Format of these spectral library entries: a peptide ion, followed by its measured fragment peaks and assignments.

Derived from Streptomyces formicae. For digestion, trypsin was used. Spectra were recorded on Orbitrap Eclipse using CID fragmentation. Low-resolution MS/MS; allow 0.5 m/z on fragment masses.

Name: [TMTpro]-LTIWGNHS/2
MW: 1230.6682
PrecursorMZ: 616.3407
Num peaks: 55
225.1 3 y2-H2O
243.1 8 y2
291.2 1
305.3 1
323.0 2
357.1 2 y3
379.1 2
396.1 1
397.1 1
414.1 5 y4
418.3 4 b1
501.3 2 b2-H2O
519.4 4 b2
541.1 11
541.9 3
549.8 53
554.9 6
563.8 57 b7++
564.4 6
572.8 11
573.3 1
582.2 1
583.1 2
584.2 1
585.9 2
593.3 3
594.1 2
598.2 6
598.8 33
600.2 9 y5
604.4 1
607.3 78
607.8 100 p-H2O++
609.0 1
632.4 12 b3
713.3 2
790.4 2
814.3 3 y7
818.5 13 b4
875.5 8 b5
892.6 5
961.4 3
989.6 43 b6
990.5 5 b6 isotope
1057.5 1
1058.5 1
1059.5 1
1070.5 2
1071.4 3
1072.4 1
1073.5 2
1074.6 4
1075.5 4
1076.5 7
1077.6 3
Confidence: 0.99

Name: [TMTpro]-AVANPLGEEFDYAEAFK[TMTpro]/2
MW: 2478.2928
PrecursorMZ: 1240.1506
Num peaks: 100
376.2 9 b1
388.2 3
451.3 14 y1
452.4 6 y1 isotope
475.3 19 b2
476.3 4 b2 isotope
546.3 17 b3
547.3 6 b3 isotope
598.4 17 y2
599.4 6 y2 isotope
632.4 3 a4
659.4 2
660.4 55 b4
661.3 26 b4 isotope
662.4 2
669.4 21 y3
670.4 8 y3 isotope
757.4 6 b5
758.4 3 b5 isotope
780.4 4 y4-H2O
781.2 3 y4-H2O isotope
798.4 17 y4
799.5 8 y4 isotope
842.4 4 a6
843.5 3
853.5 4 b6-NH3
869.5 21 y5
870.5 32 b6
871.5 16 b6 isotope
927.3 2
927.7 3 b7
928.5 6
1028.5 3
1032.5 45 y6
1033.5 39
1034.7 6
1056.6 17 b8
1057.5 16
1058.6 4
1088.5 6
1088.9 3
1119.6 4
1125.1 3
1126.1 5
1129.6 2 y7-H2O
1147.5 11 y7
1148.6 14
1185.6 14 b9
1186.6 14
1187.6 3
1195.7 2
1205.7 2
1214.6 2
1218.1 3
1222.5 2
1294.7 13 y8
1295.6 19
1296.6 2
1332.7 9 b10
1333.7 14
1334.6 3
1405.7 2 y9-H2O
1423.6 12 y9
1424.7 23
1425.6 6
1447.7 33 b11
1448.7 53
1449.1 2
1449.7 14
1552.6 6 y10
1553.7 11
1554.7 3
1583.7 4
1591.7 3 y11-H2O
1592.8 4
1609.7 18 y11
1610.7 50 b12
1611.7 35 b12 isotope
1612.7 6
1681.7 6 b13
1682.8 14
1683.7 4
1723.8 11
1801.8 4 y13-H2O
1802.8 11 y13-NH3
1810.8 9 b14
1811.8 32
1812.9 9
1819.9 30 y13
1820.9 100
1821.9 30
1881.8 7 b15
1882.8 21
1883.4 2
1883.9 8
1916.9 2 y14-NH3
1933.9 5 y14
1934.8 23
1935.3 3
1935.9 10
Confidence: 0.99